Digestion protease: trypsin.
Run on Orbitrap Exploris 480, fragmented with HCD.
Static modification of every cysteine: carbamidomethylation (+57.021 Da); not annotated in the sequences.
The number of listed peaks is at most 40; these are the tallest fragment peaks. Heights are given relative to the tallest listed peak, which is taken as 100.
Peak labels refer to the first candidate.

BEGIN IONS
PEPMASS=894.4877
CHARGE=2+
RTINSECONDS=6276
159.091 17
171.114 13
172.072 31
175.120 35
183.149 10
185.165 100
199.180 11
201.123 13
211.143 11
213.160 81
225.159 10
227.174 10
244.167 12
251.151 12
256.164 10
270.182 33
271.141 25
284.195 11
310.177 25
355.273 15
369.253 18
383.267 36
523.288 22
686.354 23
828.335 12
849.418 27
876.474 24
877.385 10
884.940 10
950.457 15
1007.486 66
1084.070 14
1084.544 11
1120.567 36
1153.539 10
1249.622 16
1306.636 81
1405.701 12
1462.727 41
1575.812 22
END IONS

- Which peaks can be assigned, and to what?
  * 171.11 = int(LG)
* 185.17 = a2
* 199.18 = int(IL-CO)
* 213.16 = b2
* 227.17 = int(IL)
* 270.18 = int(LGV)
* 284.20 = int(ILG)
* 310.18 = y2
* 355.27 = a4
* 383.27 = b4
* 523.29 = y4
* 686.35 = y5
* 849.42 = y6
* 950.46 = y7
* 1007.49 = y8
* 1120.57 = y9
* 1249.62 = y10
* 1306.64 = y11
* 1405.70 = y12
* 1462.73 = y13
* 1575.81 = y14

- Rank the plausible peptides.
  VILGVGELGTYYNVYK
ID confidence: almost certain

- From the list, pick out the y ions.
  y2, y4, y5, y6, y7, y8, y9, y10, y11, y12, y13 and y14.